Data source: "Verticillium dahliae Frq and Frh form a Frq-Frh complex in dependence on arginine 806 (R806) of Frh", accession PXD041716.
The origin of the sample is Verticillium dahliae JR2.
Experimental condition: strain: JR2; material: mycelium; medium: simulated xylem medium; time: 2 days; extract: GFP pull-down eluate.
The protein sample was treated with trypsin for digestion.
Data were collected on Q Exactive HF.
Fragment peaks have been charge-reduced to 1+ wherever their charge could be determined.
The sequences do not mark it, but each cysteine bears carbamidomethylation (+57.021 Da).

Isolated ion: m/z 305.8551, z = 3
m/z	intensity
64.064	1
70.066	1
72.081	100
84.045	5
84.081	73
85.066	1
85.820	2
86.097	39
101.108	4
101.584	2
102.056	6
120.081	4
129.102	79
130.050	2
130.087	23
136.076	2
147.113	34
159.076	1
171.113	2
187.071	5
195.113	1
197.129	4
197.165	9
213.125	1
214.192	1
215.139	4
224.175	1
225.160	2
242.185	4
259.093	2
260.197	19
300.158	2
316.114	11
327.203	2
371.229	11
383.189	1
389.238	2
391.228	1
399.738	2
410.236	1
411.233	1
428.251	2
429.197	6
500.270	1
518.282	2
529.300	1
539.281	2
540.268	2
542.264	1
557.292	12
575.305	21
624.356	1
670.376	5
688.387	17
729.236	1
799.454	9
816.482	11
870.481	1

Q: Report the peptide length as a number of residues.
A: Number of residues: 8.

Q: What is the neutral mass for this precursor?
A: It is 914.543 Da, since (m/z − 1.00728) × 3 gives that value.

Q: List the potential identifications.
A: VKLGEEIK - 99%

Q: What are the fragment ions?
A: y1+ at 147.113, y2+ at 260.197, y3+ at 389.238, y4+ at 518.282, y5+ at 575.305, y6+ at 688.387, y7+ at 816.482, y1-H2O+ at 129.102, y1-NH3+ at 130.087, y2-H2O+ at 242.185, y3-H2O+ at 371.229, y4-H2O+ at 500.270, y5-H2O+ at 557.292, y6-H2O+ at 670.376, y7-NH3+ at 799.454, y7-H2O++ at 399.738, int(GE-CO) at 159.076, int(LG) at 171.113, int(GE) at 187.071, int(EE) at 259.093, int(GEE) at 316.114, int(KLGE) at 428.251, int(LGEE) at 429.197, V immonium at 72.081, E-H2O immonium at 84.045, K-NH3 immonium at 84.081, L/I immonium at 86.097, K immonium at 101.108, E immonium at 102.056

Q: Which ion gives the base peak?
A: The identity of the m/z 72.081 peak is V immonium: the immonium ion of valine.

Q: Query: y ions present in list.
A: y1, y2, y3, y4, y5, y6 and y7.

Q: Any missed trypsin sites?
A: 1; cleavage was missed after K2.